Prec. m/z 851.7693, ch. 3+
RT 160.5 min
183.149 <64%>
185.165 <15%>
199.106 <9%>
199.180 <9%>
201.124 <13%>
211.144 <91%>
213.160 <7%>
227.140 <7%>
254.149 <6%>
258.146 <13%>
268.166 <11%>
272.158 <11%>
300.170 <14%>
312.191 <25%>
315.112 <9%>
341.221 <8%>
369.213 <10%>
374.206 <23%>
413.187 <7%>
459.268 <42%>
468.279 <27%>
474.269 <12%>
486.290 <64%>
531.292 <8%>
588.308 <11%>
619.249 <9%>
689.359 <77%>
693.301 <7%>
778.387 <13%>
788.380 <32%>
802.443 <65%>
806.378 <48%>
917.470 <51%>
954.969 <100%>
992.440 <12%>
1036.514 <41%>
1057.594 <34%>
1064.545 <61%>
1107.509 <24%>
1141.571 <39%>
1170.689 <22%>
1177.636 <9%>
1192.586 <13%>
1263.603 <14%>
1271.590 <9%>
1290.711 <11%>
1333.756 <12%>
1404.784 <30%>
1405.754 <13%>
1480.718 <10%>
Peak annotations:
  459.268 y4
  588.308 y5
  689.359 y6
  802.443 y7
  917.470 y8
  1064.545 y9
  1177.636 y10
  1290.711 y11
  954.969 y17 2+
  1036.514 y18 2+
  1141.571 y20 2+
  272.158 b3
  369.213 b4
  1263.603 b12
  1480.718 y13-H2O
  254.149 b3-H2O
  341.221 a4
  183.149 internal PL-CO
  199.106 internal TP
  201.124 internal VT
  211.144 internal PL
  312.191 internal TPL
  374.206 internal PLY
  619.249 internal PANQAD[Cation:Na]
Plausible peptides:
* AVTPLYPANQADIIFDITEGNLR and a sodium ion in place of a proton (+21.982 Da), position not fixed by the fragments - highly likely
Neutral mass: 2552.286 Da

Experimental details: The protease here was trypsin. Measured on Q Exactive Plus.